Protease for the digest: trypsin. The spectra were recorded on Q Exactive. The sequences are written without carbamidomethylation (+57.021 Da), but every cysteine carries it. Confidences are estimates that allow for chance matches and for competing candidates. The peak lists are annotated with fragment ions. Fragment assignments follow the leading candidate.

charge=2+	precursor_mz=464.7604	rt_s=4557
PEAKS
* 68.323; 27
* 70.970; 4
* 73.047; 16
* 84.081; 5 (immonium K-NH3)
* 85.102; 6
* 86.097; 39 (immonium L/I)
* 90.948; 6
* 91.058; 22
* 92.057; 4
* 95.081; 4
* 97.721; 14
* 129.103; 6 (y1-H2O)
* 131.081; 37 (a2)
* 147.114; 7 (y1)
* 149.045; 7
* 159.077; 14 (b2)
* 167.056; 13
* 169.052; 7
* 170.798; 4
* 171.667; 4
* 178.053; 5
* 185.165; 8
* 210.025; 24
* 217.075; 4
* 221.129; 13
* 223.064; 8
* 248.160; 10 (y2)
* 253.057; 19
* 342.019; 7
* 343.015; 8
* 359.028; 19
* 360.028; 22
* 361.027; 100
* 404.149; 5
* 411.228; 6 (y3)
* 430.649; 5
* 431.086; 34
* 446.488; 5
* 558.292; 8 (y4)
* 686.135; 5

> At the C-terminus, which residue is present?
K = lysine.

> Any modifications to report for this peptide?
No, there is none to report.

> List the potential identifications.
SALVFYTK (confidence 99%)

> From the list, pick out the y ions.
y1, y2, y3 and y4.

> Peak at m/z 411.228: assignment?
Ion y3 is the peak at m/z 411.228: the last 3 residues (YTK), charge 1+.

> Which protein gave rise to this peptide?
NADH dehydrogenase [ubiquinone] iron-sulfur protein 4, mitochondrial (Q6UP29), residues 122 to 129 (not unique: other genes encoding it, 1).